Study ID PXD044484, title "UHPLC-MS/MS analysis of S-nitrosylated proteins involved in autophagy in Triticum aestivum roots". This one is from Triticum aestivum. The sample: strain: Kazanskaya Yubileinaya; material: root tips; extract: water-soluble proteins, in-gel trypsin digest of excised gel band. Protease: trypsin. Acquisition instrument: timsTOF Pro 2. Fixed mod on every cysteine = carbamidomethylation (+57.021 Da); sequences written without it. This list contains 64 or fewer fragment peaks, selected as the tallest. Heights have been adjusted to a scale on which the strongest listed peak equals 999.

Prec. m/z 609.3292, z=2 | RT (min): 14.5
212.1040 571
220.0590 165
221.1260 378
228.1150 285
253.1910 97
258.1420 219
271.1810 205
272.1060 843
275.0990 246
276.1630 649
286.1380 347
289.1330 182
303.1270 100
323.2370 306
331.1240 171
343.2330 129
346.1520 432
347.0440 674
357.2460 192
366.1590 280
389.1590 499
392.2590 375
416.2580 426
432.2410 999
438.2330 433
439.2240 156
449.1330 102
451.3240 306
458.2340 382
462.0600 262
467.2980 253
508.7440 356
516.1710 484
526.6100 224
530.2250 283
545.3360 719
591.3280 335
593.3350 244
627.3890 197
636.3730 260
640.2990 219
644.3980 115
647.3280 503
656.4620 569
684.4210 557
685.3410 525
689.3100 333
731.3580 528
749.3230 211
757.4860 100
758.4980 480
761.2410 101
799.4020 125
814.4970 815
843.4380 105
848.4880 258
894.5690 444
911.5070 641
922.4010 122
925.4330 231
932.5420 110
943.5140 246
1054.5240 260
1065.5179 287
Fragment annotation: {"432.24": "y4", "545.34": "y5 +L", "644.40": "y6 +V", "757.49": "y7 +I", "814.50": "y8 +G", "289.13": "b2 +CK", "843.44": "b8", "258.14": "y2-18", "911.51": "y9-18", "272.11": "b2-17", "1054.52": "b10-17", "286.14": "internal DGI"}
Assignment: CKDGIVLGVEK 0.99
PTMs: only the fixed ones | Molecular formula: C52H92N14O17S | Bonds covered: 7 of 10 | Observed mass: 1216.644 Da